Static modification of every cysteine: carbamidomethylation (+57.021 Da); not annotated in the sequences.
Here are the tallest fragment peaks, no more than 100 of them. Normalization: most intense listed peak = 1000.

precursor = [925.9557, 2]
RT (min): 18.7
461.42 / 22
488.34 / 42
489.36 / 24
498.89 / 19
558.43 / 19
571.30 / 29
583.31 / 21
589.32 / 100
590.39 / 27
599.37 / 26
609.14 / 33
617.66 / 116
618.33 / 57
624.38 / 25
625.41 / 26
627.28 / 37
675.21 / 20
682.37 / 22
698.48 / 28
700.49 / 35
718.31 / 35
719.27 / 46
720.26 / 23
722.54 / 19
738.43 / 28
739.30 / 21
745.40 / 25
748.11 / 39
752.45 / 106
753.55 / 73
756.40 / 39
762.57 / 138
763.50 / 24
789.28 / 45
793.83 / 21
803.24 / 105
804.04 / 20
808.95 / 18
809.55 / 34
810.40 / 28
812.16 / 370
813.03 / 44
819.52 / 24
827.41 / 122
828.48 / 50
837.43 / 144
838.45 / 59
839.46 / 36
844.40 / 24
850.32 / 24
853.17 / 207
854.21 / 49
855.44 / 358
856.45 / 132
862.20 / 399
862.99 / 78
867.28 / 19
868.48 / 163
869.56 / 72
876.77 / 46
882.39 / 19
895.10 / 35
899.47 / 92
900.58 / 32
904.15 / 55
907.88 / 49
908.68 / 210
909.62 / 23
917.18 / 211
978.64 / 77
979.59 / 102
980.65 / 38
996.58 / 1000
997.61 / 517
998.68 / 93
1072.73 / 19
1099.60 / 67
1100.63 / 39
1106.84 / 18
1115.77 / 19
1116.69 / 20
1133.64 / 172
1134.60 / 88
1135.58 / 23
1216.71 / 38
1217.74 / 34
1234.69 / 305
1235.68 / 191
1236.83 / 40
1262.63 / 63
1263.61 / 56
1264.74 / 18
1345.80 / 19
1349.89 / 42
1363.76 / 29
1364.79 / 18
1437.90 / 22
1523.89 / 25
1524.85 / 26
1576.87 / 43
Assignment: VEVSSDTHPFYTGRQK 99%
Modified residues: none | Explained intensity: 64% | Bond coverage: 11 of 15 | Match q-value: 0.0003 | Species: Bacillus subtilis | Observed mass: 1849.897 Da
Ion assignments: 488.34: y(4), 589.32: y(5) or a(6), 599.37: b(6)-H2O, 700.49: b(7)-H2O, 718.31: b(7), 752.45: y(6), 762.57: y(13)++, 812.16: y(14)++, 827.41: a(8), 837.43: b(8)-H2O, 838.45: b(8)-H2O isotope, 853.17: b(15)++, 855.44: b(8), 856.45: b(8) isotope, 899.47: y(7), 900.58: y(7) isotope, 917.18: p-H2O++, 978.64: y(8)-H2O, 979.59: y(8)-NH3, 980.65: y(8)-NH3 isotope, 996.58: y(8), 997.61: y(8) isotope, 1099.60: b(10), 1100.63: b(10) isotope, 1133.64: y(9), 1134.60: y(9) isotope, 1216.71: y(10)-H2O, 1234.69: y(10), 1235.68: y(10) isotope, 1262.63: b(11), 1263.61: b(11) isotope, 1363.76: b(12), 1364.79: b(12) isotope, 1523.89: y(13), 1524.85: y(13) isotope, 1576.87: b(14)

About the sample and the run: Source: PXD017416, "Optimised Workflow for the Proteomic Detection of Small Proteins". The sample is from Bacillus subtilis subsp. subtilis str. 168. Recorded for this sample: strain: 168 trp+; material: cells (intracellular proteins); extract: Lys-C digest; method: LTQ Orbitrap Elite, CID. The experiment used CID for fragmentation. Fragments were measured at unit resolution, so match them within 0.5 m/z.